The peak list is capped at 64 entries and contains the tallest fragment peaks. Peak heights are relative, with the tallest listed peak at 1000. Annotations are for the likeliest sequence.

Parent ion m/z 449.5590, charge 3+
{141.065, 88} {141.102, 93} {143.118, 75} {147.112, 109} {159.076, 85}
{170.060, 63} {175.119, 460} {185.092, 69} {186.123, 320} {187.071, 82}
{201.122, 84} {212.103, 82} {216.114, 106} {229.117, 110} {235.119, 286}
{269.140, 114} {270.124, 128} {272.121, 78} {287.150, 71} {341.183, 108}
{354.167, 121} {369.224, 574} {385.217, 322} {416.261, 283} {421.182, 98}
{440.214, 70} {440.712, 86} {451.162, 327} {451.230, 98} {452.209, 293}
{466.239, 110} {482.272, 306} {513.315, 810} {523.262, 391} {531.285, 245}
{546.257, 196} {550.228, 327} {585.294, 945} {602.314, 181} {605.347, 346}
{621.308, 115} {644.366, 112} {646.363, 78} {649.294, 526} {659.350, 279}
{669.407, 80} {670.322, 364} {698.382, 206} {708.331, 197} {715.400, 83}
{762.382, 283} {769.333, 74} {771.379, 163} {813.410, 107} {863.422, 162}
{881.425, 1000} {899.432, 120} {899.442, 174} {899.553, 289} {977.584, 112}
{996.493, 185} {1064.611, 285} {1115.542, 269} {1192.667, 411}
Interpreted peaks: y1+ (175.119), y3+ (421.182), y4+ (550.228), y5+ (649.294), y6+ (762.382), y7+ (899.442), y8+ (996.493), b5+ (585.294), y7-H2O+ (881.425), y9-H2O+ (1115.542), a2+ (186.123)
Proposed peptide: (+57.02)-GVHPHIVEMDR
How sure: 0.40
Lower-ranked matches: GVH(+57.02)PHIVEMDR 0.30; another sequence or form 0.30
Positional isomers that this scan does not fully resolve.

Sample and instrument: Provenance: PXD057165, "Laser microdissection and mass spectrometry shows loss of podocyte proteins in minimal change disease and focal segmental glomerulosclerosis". The sample is from Homo sapiens. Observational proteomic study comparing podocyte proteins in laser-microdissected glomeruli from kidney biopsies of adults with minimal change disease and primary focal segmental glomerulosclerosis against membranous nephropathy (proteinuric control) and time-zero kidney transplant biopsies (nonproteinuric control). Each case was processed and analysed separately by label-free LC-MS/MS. Experimental condition: material: kidney glomeruli (laser-microdissected, FFPE biopsy); clinical group: membranous nephropathy. Peptides were generated by digestion with trypsin. Source instrument: Q Exactive.